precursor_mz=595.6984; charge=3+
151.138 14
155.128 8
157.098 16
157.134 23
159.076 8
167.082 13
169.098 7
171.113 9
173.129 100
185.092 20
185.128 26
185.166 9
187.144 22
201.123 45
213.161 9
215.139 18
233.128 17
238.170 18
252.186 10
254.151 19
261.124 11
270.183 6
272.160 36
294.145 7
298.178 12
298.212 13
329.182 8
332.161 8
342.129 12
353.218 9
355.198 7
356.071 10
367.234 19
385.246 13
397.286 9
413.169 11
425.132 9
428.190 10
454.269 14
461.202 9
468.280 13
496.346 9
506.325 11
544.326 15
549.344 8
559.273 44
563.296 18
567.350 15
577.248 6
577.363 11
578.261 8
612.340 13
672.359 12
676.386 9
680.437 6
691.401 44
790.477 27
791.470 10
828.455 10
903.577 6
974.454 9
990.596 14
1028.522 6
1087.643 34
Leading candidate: TVAVTIIPSIVNANQIK(+4.03) (confident)
PTMs: a SILAC label on K17; Chemical formula: C80H137[2H]4N21O24; Monoisotopic mass: 1784.0709 Da; Precursor error: +1.4 ppm; Intensity explained: 57%; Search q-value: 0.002
Peaks accounted for:
ion	m/z
y1	151.14
int(PS-CO)	157.10
int(PS-H2O)	167.08
int(VA)	171.11
a2	173.13
int(PS)	185.09
int(IV-CO)	185.17
int(TI-CO)	187.14
b2	201.12
int(IV)	213.16
int(TI)	215.14
b3-H2O	254.15
int(VAV)	270.18
b3	272.16
int(IPS)	298.18
b4-H2O	353.22
int(AVTI)	385.25
int(NANQ)	428.19
b5-H2O	454.27
y4	506.33
y10^2+	544.33
b6-H2O	567.35
y5	577.36
b7-H2O	680.44
y6	691.40
y7	790.48
y9	990.60
y10	1087.64

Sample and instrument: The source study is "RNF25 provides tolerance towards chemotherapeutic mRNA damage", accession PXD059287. The sample material stems from Homo sapiens. Protein cleavage by trypsin. Instrument: Q Exactive Plus, HCD.